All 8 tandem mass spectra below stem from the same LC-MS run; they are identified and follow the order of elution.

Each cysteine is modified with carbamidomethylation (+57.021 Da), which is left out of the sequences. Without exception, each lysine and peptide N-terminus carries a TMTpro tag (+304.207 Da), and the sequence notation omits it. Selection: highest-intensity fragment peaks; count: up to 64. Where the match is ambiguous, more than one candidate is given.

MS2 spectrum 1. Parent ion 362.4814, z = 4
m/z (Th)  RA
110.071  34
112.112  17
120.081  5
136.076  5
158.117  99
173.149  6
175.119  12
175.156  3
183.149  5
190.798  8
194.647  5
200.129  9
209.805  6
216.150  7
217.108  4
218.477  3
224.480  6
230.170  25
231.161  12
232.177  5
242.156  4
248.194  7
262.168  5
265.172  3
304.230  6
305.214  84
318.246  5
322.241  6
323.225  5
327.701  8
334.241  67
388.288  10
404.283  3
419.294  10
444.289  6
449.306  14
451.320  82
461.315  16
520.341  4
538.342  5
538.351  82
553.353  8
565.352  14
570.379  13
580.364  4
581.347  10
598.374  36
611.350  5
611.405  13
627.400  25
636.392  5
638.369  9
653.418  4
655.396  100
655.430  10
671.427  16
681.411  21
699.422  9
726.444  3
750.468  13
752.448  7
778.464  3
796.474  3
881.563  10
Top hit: RHTPLSK
Certainty: 0.99
Mods: only the fixed ones
Theoretical neutral mass: 1445.8964 Da
Mass error: +0.1 ppm
Identified fragments:
mz,ion
110.071,immonium H
200.129,b2³⁺
231.161,b1²⁺
305.214,tag ion
451.320,y1
461.315,b1
520.341,y2-H2O
538.351,y2
570.379,a2
580.364,b2-H2O
581.347,b2-NH3
598.374,b2
671.427,a3
681.411,b3-H2O
699.422,b3
778.464,b4-H2O
796.474,b4

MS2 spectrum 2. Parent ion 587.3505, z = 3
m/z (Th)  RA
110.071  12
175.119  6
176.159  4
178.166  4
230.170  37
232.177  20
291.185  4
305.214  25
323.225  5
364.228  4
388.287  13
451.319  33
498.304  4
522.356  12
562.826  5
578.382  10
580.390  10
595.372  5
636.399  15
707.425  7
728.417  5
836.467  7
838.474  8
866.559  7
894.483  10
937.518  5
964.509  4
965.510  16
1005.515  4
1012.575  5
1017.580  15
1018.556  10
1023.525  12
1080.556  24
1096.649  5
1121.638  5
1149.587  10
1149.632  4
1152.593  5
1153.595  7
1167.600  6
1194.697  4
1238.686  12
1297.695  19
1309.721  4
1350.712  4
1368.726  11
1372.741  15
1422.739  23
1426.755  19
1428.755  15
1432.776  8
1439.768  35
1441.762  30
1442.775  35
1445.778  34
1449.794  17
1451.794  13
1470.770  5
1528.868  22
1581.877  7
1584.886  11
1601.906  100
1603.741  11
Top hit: KEEEGQK
Certainty: 0.90
Mods: only the fixed ones
Theoretical neutral mass: 1759.0297 Da
Mass error: -0.0 ppm
Identified fragments:
mz,ion
305.214,tag ion
451.319,y1
498.304,b3²⁺
562.826,b4²⁺
636.399,y3
866.559,b2
894.483,y5
1005.515,y6-H2O
1023.525,y6
1309.721,b6

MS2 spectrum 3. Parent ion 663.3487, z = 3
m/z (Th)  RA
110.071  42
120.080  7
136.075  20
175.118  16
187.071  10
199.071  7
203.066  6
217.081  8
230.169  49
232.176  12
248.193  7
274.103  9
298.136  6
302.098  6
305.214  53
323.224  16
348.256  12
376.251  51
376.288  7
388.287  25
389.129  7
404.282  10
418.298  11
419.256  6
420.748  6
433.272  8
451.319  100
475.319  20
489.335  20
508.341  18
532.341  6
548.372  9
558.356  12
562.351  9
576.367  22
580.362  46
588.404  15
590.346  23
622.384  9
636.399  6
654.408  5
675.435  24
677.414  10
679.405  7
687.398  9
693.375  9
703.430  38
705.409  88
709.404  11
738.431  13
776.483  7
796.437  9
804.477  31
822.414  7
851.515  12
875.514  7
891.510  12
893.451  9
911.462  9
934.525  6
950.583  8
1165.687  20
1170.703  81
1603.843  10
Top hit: ALSEVSGEDSEEK
Certainty: 0.99
Mods: only the fixed ones
Theoretical neutral mass: 1987.0243 Da
Mass error: -0.0 ppm
Identified fragments:
mz,ion
274.103,internal SGE
302.098,internal GED
305.214,tag ion
348.256,a1
376.251,b1
389.129,internal SGED
451.319,y1
489.335,b2
548.372,a3
558.356,b3-H2O
562.351,y2-H2O
576.367,b3
580.362,y2
677.414,a4
687.398,b4-H2O
705.409,b4
709.404,y3
776.483,a5
796.437,y4
804.477,b5
891.510,b6
893.451,y5-H2O
911.462,y5

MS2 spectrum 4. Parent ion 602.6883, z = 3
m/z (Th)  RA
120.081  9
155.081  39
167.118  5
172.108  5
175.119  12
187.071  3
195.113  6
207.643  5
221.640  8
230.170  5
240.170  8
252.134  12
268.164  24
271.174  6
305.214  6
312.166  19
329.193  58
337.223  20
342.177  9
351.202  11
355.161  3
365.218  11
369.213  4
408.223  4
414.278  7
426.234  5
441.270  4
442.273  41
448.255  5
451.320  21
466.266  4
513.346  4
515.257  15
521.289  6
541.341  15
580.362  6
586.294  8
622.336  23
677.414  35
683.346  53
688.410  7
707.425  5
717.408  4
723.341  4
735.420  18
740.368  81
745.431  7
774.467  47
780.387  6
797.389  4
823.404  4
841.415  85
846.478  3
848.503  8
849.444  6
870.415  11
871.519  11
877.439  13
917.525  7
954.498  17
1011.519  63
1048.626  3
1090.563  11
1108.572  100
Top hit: SETILSPPPEK
Certainty: 0.99
Mods: only the fixed ones
Theoretical neutral mass: 1805.0432 Da
Mass error: -0.0 ppm
Identified fragments:
mz,ion
305.214,tag ion
451.320,y1
521.289,b2
580.362,y2
622.336,b3
677.414,y3
707.425,a4
717.408,b4-H2O
735.420,b4
774.467,y4
848.503,b5
871.519,y5
917.525,b6-H2O

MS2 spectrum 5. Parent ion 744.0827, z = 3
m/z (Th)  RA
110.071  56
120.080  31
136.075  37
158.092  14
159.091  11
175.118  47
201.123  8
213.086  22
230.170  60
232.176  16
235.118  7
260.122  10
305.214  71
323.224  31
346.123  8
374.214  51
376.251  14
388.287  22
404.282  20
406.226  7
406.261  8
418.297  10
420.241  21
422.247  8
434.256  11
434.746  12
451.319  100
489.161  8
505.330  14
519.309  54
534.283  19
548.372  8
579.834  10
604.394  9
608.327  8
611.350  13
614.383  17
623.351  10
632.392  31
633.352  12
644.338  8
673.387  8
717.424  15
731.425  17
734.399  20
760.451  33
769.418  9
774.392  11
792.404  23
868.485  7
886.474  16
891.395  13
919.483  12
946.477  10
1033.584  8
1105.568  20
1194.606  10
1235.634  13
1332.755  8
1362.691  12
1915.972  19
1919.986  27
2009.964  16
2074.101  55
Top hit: EKEYSVLNAVDQAR
Certainty: 0.99
Mods: only the fixed ones
Theoretical neutral mass: 2229.2250 Da
Mass error: +0.6 ppm
Identified fragments:
mz,ion
136.075,immonium Y
158.092,y1-NH3
175.118,y1
305.214,tag ion
374.214,y3
406.261,a1
434.256,b1
579.834,b4²⁺
623.351,b5²⁺
886.474,y8
1235.634,y11

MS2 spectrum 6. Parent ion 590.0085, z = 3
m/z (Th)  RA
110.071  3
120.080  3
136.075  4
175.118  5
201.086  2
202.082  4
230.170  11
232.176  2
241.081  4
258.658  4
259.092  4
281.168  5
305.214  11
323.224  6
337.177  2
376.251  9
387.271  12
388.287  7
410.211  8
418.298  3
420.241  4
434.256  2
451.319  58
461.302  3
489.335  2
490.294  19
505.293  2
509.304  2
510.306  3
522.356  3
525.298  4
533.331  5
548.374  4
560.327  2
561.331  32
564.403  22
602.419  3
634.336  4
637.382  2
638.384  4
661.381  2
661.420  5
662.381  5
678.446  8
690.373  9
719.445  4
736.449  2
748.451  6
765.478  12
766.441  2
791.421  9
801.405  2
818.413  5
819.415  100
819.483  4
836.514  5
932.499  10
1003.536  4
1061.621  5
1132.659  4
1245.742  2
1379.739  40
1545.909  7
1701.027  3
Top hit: ANAEELASNLK
Certainty: 0.99
Mods: only the fixed ones
Theoretical neutral mass: 1767.0024 Da
Mass error: +0.7 ppm
Identified fragments:
mz,ion
201.086,internal AE
202.082,internal SN
241.081,internal EE-H2O
259.092,internal EE
305.214,tag ion
376.251,b1
451.319,y1
490.294,b2
533.331,a3
561.331,b3
564.403,y2
661.420,y3-NH3
662.381,a4
678.446,y3
690.373,b4
748.451,y4-NH3
765.478,y4
791.421,a5
801.405,b5-H2O
819.415,b5
819.483,y5-NH3
836.514,y5
932.499,b6
1003.536,b7
1061.621,y7-NH3

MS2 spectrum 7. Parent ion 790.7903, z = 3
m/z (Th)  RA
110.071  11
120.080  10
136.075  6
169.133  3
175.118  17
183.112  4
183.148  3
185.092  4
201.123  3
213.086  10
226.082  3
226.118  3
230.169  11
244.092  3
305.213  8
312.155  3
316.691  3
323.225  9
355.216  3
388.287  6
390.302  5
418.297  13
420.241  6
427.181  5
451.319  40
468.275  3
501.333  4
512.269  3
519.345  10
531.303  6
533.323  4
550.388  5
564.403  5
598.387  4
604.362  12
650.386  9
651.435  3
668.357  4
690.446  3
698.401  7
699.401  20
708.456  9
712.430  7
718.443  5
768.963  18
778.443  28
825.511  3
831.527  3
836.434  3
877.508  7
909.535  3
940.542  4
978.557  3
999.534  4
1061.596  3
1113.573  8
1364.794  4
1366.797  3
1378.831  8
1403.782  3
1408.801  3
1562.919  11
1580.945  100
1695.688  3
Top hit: LTMQVTTLNENLGTVK
Certainty: 0.99
Mods: only the fixed ones
Theoretical neutral mass: 2369.3485 Da
Mass error: +0.2 ppm
Identified fragments:
mz,ion
305.213,tag ion
390.302,a1
418.297,b1
451.319,y1
501.333,b2-H2O
519.345,b2
550.388,y2
650.386,b3
651.435,y3
690.446,y4-H2O
708.456,y4
778.443,b4
877.508,b5
978.557,b6
1061.596,b7-H2O

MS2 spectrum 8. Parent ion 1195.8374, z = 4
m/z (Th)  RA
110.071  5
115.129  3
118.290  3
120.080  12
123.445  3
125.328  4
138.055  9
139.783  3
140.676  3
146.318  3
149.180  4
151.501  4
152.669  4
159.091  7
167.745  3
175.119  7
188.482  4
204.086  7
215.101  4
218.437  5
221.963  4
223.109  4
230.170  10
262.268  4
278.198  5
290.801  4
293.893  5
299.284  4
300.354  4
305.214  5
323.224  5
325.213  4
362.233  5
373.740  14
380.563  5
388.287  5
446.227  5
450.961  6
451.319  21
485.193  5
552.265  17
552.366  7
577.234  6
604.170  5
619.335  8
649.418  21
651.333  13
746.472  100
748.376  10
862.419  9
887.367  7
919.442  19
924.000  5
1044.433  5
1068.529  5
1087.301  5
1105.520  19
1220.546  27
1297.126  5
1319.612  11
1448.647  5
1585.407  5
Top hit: GQEEGGGWDVEEDLELPPELDVPSGVSGSAEDGFFVPPTK
Certainty: 0.90
Mods: only the fixed ones
Theoretical neutral mass: 4779.3213 Da
Mass error: -0.2 ppm
Identified fragments:
mz,ion
120.080,immonium F
159.091,immonium W
215.101,internal DV
305.214,tag ion
325.213,y3²⁺
362.233,b1
373.740,y4²⁺
451.319,y1
552.265,internal PPELD
552.366,y2
619.335,b3
649.418,y3
651.333,internal PPELDV
746.472,y4
748.376,b4
862.419,b6
919.442,b7
1105.520,b8
1220.546,b9
1319.612,b10
1448.647,b11

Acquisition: Sample origin: Mus musculus. Conditions of this sample: material: chondrocytes; extract: total protein (unenriched); fraction: 02. Proteins were cut into peptides with trypsin. Acquired on Orbitrap Fusion Lumos.